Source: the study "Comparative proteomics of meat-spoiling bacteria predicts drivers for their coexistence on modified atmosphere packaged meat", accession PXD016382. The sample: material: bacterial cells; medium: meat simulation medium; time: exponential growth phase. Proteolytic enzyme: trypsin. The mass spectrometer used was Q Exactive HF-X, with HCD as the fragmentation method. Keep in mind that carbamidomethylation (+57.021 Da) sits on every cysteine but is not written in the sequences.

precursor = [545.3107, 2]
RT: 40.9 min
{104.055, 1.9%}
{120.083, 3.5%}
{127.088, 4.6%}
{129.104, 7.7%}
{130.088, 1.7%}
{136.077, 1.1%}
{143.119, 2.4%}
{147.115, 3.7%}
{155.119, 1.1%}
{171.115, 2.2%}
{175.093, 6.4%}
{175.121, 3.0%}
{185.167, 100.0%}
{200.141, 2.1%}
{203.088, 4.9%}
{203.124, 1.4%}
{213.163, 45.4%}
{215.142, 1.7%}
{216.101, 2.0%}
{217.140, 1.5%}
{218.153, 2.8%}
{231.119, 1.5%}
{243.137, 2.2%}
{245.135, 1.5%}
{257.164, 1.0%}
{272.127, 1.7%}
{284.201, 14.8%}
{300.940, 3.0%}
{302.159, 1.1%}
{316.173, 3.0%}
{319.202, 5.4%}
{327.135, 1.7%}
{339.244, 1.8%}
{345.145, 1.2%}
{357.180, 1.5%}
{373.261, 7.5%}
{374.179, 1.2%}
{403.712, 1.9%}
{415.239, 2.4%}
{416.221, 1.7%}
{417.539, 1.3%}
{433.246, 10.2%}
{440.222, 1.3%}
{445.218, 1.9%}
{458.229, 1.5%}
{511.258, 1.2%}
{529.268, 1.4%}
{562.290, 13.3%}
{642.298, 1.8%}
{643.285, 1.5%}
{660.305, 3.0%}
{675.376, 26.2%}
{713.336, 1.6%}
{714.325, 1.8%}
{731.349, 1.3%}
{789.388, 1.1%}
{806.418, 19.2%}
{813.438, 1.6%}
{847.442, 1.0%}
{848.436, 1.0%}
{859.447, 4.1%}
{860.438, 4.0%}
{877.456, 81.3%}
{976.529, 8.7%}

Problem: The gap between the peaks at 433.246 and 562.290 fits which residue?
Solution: Between the peaks lies a gap of 129.044, matching glutamate (E), for which the residue mass is 129.043.

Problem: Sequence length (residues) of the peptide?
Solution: 10 residues long.

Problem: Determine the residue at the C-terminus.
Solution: Lysine, written K.

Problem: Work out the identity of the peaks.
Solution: y1 +K 147.115; y2 +A 218.153; y3 +T 319.202; y4 +N 433.246; y5 +E 562.290; y6 +L 675.376; y7 +M 806.418; y7^2 403.712; y8 +A 877.456; y9 +V 976.529; b2 +LV 213.163; b3 +A 284.201; b4 +M 415.239; y1-H2O 129.104; y1-NH3 130.088; y2-H2O 200.141; y4-NH3 416.221; y7-NH3 789.388; y8-H2O 859.447; y8-NH3 860.438; a2 185.167; VA-CO internal 143.119; VA internal 171.115; AM-CO internal 175.093; AM internal 203.088; LE-CO internal 215.142; NT internal 216.101; ML-CO internal 217.140; LE internal 243.137; ML internal 245.135; VAM internal 302.159; AML internal 316.173; ENT-H2O internal 327.135; ENT internal 345.145; LEN internal 357.180; MLE internal 374.179; AMLE internal 445.218; LENT internal 458.229; imm M 104.055

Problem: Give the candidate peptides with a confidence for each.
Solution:
#1 LVAMLENTAK, almost certain, 99%